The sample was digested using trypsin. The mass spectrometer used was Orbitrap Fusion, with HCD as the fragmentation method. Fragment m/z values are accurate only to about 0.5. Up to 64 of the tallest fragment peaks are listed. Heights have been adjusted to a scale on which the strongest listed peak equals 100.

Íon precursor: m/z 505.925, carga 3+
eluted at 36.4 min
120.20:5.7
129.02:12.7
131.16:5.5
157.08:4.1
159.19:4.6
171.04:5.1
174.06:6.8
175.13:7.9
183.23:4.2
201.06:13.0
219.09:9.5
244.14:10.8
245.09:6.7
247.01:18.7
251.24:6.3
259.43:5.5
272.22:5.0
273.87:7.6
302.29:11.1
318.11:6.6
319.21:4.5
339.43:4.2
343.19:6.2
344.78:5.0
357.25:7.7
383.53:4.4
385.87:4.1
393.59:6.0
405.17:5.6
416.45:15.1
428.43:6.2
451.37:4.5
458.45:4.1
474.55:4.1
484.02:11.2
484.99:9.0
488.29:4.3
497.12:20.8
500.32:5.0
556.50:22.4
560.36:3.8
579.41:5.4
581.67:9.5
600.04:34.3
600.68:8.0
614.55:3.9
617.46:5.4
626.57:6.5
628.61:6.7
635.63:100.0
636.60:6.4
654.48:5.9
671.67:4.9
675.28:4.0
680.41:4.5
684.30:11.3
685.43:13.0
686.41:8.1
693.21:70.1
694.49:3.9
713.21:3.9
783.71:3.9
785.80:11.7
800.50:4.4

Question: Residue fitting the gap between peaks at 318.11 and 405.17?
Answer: The interval measures 87.06 and matches serine (S), residue mass 87.03.

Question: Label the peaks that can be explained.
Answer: y1+ +R = 175.13, y2+ +P = 272.22, y7+ = 800.50, y10++ +TPL = 556.50, y11++ +S = 600.04, y12++ +A = 635.63, y13++ +D = 693.21, b2+ +MD = 247.01, b3+ +A = 318.11, b4+ +S = 405.17, b6++ +TP = 302.29, a2+ = 219.09

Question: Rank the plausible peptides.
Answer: MDASTPLATAERPR
Confidence: high, 99%

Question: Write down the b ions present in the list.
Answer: b2, b3, b4 and b6.

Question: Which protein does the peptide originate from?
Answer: Phosphate transport system permease protein PstA (pstA, A0AAX3WGJ9), residues 1 to 14 (shared; other genes: 1).